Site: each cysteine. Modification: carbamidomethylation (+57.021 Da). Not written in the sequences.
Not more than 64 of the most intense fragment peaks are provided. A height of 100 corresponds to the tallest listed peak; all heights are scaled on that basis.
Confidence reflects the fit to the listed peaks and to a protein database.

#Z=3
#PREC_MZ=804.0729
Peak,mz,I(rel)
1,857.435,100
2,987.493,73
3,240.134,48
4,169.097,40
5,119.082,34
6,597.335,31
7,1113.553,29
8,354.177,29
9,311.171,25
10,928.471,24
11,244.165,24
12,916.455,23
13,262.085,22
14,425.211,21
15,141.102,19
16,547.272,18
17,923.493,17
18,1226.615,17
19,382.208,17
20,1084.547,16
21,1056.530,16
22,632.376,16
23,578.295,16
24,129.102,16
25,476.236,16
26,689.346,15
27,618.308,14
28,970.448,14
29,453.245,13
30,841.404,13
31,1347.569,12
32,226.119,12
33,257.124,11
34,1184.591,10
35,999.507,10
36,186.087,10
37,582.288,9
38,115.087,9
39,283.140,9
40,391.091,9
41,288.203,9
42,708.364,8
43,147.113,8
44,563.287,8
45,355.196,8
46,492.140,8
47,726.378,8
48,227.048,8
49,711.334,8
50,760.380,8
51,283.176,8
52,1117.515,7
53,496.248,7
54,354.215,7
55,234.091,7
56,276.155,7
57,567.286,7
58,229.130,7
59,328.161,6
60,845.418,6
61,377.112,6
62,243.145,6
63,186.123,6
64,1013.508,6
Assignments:
y8	999.51
b10	928.47
b12	1056.53
b13	1113.55
b14	1184.59
Putative IDs:
#1 [Acetyl]-MLLGGQAASGGAGAARSQCGRHVR: 90%
Mods: acetylation on the N-terminus; Molecular formula: C96H164N38O31S2; Bond coverage: 5 of 23; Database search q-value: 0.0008; Neutral mass: 2409.197 Da

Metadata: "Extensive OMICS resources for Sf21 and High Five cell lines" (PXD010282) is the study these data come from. Organisms in this study: Spodoptera frugiperda and Trichoplusia ni. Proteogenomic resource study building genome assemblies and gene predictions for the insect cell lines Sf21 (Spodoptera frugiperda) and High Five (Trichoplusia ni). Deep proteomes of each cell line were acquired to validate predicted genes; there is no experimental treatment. Recorded for this sample: strain: Sf21; material: cells; extract: tryptic peptides, high pH reversed-phase prefractionated; method: MaxQuant Andromeda peak list, HCD FTMS. Enzymatic digestion was performed using trypsin. Note that fragments of known charge are reported as if singly charged.